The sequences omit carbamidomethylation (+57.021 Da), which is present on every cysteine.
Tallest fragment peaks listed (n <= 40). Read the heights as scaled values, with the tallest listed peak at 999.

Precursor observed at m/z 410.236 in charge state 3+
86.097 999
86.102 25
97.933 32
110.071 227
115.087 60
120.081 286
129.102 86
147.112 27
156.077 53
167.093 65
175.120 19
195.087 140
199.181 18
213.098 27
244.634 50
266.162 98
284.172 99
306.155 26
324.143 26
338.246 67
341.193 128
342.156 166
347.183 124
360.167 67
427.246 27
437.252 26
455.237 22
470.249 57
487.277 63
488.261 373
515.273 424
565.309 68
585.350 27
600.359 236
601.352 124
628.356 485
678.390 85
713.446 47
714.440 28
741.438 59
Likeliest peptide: (+43.01)-FRPALIFGHK (85%)
Chemical formula: C59H89N17O12; Intensity explained: 84%; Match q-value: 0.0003; Observed mass: 1227.686 Da; Residues the ladder does not order: F1-R2, P3-A4
Peak identities: 86.10 (imm. L/I), 110.07 (imm. H), 120.08 (imm. F), 129.10 (y1-H2O), 147.11 (y1), 167.09 (int GH-CO), 195.09 (int GH), 244.63 (y4(2+)), 266.16 (y2-H2O), 284.17 (y2), 341.19 (y3), 342.16 (int FGH), 347.18 (b2), 455.24 (int IFGH), 470.25 (y4-H2O), 487.28 (a4), 488.26 (y4), 515.27 (b4), 600.36 (a5), 628.36 (b5), 713.45 (a6), 741.44 (b6)

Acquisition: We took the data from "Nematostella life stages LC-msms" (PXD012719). Sample from Nematostella vectensis. Protease: trypsin. Instrument: Q Exactive; fragmentation: HCD.